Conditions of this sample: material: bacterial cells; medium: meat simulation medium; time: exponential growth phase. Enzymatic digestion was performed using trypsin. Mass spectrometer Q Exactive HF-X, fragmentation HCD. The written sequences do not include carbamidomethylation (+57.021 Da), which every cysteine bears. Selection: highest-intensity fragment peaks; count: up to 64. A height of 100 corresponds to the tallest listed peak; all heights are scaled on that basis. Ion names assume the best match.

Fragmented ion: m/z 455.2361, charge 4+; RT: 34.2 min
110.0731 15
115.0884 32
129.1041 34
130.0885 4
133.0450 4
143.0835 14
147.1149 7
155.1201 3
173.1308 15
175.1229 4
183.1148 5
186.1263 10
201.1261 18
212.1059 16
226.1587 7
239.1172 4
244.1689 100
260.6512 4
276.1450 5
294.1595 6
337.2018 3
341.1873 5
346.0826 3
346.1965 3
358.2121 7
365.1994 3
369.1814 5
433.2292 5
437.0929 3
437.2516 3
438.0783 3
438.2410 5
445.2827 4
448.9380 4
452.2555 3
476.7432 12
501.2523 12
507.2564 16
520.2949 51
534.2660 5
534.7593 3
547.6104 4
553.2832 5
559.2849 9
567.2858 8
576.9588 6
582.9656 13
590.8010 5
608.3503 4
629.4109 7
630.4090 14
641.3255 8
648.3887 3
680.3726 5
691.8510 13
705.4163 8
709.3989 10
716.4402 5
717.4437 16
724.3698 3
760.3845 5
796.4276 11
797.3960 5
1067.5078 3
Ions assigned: 175.1229 -> y(1) +R, 520.2949 -> y(4) +PFT, 260.6512 -> y(4)^2, 648.3887 -> y(5) +K, 705.4163 -> y(6) +G, 433.2292 -> y(7)^2 +C, 476.7432 -> y(8)^2 +S, 1067.5078 -> y(9) +D, 590.8010 -> y(10)^2 +L, 641.3255 -> y(11)^2 +T, 691.8510 -> y(12)^2 +T, 760.3845 -> y(13)^2 +H, 507.2564 -> y(13)^3, 559.2849 -> y(15)^3 +GV, 582.9656 -> y(16)^3 +A, 143.0835 -> b(2) +AA, 115.0884 -> a(2), 294.1595 -> int GVH, 365.1994 -> int AGVH, 110.0731 -> imm. H, 133.0450 -> imm. C(cam)
Best hit: AAGVHTTLDSCGKPFTR
P(correct): 0.99
Mods: only the fixed ones
Molecular formula: C77H124N24O25S
Calculated mass: 1816.8890 Da
Error: +14.4 ppm
Intensity explained: 37%
Bonds covered: 13 of 16
Neutral mass: 1816.915 Da
Order taken from the database: G3-V4, P14-T16
Likely also present: LSTYGIQK/2 at m/z 455.26, with 147.1149 -> y(1), 201.1261 -> b(2), 445.2827 -> y(4), 608.3503 -> y(5), 709.3989 -> y(6), 796.4276 -> y(7)